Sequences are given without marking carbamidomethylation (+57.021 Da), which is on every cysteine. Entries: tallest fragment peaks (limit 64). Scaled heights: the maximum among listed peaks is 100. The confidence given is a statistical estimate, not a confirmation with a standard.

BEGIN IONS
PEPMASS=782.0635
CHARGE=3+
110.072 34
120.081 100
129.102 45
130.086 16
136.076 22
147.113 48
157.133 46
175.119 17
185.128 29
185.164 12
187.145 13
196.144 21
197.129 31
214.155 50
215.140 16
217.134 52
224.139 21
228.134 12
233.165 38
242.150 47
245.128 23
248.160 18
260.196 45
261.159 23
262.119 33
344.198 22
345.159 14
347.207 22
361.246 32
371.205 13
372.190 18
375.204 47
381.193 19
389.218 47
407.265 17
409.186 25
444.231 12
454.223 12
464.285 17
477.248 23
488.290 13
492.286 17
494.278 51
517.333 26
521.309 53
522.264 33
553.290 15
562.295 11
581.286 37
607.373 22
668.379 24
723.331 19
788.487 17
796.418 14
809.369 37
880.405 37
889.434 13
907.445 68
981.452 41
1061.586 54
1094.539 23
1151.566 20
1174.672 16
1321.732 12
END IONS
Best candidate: AICVHPTQPFVLTASDDMTIK [99%]
Calculated mass: 2343.1603 Da
Precursor error: +3.6 ppm
Share of listed intensity explained: 43%
Bonds covered: 14 of 20
Protein: Coatomer subunit beta' (NCU07319, Q7SA43)
Protein positions: 102-122
Protein's organism: Neurospora crassa
Neutral mass: 2343.169 Da
Order taken from the database: A1-I2, P6-Q8, P9-F10, S15-D17
Assignments:
m/z 120.081: imm. F
m/z 907.445: b(8)
m/z 147.113: y(1)
m/z 157.133: a(2)
m/z 260.196: y(2)
m/z 129.102: y(1)-H2O
m/z 981.452: y(9)
m/z 880.405: y(8)
m/z 581.286: b(5)
m/z 809.369: y(7)
m/z 110.072: imm. H
m/z 361.246: y(3)
m/z 185.128: b(2)
m/z 1094.539: y(10)
m/z 344.198: internal PFV
m/z 1151.566: b(10)
m/z 381.193: b(7)-H2O++
m/z 492.286: y(4)
m/z 130.086: y(1)-NH3
m/z 553.290: a(5)
m/z 345.159: b(3)
m/z 889.434: b(8)-H2O
m/z 454.223: b(8)++
m/z 444.231: b(4)

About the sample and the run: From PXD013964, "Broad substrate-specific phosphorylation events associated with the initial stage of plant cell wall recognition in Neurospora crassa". The sample originates from Neurospora crassa. Experimental condition: strain: FGSC 2489; genotype: wild type; medium: Vogel's salts, pre-grown on 2% sucrose; treatment: glucomannodextrins; dose: 2 mM; time: 2 minute. The peptides result from digestion with trypsin. Instrument used: Q Exactive.